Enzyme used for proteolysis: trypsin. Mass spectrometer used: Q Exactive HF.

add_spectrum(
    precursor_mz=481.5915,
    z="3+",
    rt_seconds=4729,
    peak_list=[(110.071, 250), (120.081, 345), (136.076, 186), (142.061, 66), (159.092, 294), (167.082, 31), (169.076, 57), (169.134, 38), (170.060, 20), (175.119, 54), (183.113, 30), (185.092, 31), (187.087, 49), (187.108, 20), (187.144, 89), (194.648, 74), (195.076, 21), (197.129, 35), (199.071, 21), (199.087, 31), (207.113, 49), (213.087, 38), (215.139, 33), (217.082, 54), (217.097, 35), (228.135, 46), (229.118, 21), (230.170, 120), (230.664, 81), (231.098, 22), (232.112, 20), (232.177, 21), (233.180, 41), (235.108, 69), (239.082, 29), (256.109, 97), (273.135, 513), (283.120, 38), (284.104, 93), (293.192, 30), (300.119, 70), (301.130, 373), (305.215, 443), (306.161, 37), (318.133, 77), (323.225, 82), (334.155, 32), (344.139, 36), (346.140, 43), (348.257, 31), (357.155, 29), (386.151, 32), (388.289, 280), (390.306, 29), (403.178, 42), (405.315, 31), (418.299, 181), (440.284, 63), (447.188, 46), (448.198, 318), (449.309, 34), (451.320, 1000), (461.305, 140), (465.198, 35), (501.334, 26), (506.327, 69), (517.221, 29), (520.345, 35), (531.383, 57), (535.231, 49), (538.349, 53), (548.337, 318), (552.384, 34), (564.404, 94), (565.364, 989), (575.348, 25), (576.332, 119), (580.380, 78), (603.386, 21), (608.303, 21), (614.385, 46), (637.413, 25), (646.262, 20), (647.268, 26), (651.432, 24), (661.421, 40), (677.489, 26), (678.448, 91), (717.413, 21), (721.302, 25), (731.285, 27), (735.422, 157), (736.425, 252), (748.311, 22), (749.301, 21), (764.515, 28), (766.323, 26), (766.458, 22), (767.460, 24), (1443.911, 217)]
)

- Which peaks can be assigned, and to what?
  120.081 [immonium F], 159.092 [immonium W], 187.144 [internal TL-CO], 197.129 [internal TL-H2O], 199.071 [internal SE-H2O], 207.113 [internal FS-CO], 213.087 [internal ET-H2O], 215.139 [internal TL], 217.082 [internal SE], 217.097 [internal FS-H2O], 228.135 [internal LN], 231.098 [internal ET], 235.108 [internal FS], 273.135 [a2], 283.120 [b2-H2O], 284.104 [b2-NH3], 301.130 [b2], 305.215 [whole tag], 306.161 [internal WF-CO], 334.155 [internal WF], 448.198 [b3], 451.320 [y1], 465.198 [internal FSET], 517.221 [b4-H2O], 535.231 [b4], 548.337 [y2-NH3], 565.364 [y2], 646.262 [b5-H2O], 661.421 [y3-NH3], 678.448 [y3]

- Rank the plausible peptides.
  NWFSETLNK[TMTpro]
Probability: 99%
Other contenders: none close

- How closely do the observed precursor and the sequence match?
  Error in ppm: 0.0 (calculated m/z 481.5915).

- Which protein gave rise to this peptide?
  Apolipoprotein C-I (Apoc1, P19939), residues 70 to 78.

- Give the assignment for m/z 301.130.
  m/z 301.130 is labelled b2, which refers to the first 2 residues (NW), charge 1+.